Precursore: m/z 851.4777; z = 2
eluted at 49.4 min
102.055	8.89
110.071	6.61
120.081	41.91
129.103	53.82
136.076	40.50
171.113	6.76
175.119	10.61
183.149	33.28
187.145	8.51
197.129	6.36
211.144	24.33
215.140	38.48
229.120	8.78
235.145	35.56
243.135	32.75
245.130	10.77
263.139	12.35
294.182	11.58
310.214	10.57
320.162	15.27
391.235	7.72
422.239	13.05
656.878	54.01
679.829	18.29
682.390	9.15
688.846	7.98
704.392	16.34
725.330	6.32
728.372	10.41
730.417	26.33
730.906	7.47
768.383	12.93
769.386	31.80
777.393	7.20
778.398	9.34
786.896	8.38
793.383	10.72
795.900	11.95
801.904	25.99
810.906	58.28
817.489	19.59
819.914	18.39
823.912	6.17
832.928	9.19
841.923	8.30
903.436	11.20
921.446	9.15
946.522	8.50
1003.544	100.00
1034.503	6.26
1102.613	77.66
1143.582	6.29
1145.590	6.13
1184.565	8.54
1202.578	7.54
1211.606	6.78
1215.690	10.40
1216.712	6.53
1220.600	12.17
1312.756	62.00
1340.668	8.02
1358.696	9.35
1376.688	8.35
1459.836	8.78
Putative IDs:
* EIFPIVGELSSEIIR - 99%
Mods: none | Theoretical neutral mass: 1700.9349 Da | Error: +3.5 ppm | Backbone bonds with an ion: 9 of 14 | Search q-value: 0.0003 | Organism: Methanococcus maripaludis | Order taken from the database: E1-I2, S10-I14
Peak identities:
1003.544  y9
1102.613  y10
1312.756  y12
656.878  y12 2+
120.081  F immonium
215.140  a2
183.149  PI-CO internal
243.135  b2
730.417  y13 2+
211.144  PI internal
817.489  y7
704.392  y6
245.130  FP internal
175.119  y1
310.214  PIV internal
1215.690  y11
102.055  a1
1459.836  y13
946.522  y8

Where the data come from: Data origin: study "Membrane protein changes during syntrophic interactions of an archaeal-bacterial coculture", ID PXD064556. The study covers Nitratidesulfovibrio vulgaris str. Hildenborough and Methanococcus maripaludis S2. The enzyme used for digestion was trypsin. Peptides were fragmented with HCD and the spectra were recorded on Orbitrap Exploris 480.